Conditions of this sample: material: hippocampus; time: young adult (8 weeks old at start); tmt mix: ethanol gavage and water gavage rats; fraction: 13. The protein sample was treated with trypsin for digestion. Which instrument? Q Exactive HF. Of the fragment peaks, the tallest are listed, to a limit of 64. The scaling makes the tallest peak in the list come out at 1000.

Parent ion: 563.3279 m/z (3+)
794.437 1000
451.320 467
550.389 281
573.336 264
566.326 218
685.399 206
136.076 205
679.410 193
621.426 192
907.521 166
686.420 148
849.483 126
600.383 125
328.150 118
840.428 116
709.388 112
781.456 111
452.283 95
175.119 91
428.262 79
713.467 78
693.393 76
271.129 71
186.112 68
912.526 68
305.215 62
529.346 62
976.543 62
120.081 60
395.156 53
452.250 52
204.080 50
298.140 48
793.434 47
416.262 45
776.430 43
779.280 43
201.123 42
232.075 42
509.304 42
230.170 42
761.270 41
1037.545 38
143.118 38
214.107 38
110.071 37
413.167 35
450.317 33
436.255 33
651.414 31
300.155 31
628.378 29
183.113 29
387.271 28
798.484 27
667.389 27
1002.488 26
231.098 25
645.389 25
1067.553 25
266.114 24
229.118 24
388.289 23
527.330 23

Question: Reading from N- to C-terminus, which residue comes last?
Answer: Lysine (K)

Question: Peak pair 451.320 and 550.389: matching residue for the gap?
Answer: The gap is 99.069, which matches valine (V), residue mass 99.068.

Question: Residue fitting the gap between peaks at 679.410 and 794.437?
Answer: The interval measures 115.027 and matches aspartate (D), residue mass 115.027.

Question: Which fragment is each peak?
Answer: 451.320 y1, 550.389 y2, 621.426 y3, 781.456 y4, 452.283 b1, 509.304 b2, 566.326 b3, 679.410 b4, 794.437 b5, 907.521 b6, 1067.553 b7, 776.430 b5-H2O, 651.414 a4, 201.123 internal-LD-CO, 204.080 internal-C(cam)A-CO, 229.118 internal-LD, 232.075 internal-C(cam)A, 120.081 Imm-F, 305.215 intact tag

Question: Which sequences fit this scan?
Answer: (tmtpro)-FGGLDIC(cam)AVK(tmtpro)
How sure: secure
Also possible: none found

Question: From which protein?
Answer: Synapsin-2 (Syn2, Q63537), residues 365 to 374 (not unique: other genes encoding it, 1).

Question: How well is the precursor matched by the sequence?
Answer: Referenced to the computed m/z of 563.3281, the error is -0.3 ppm.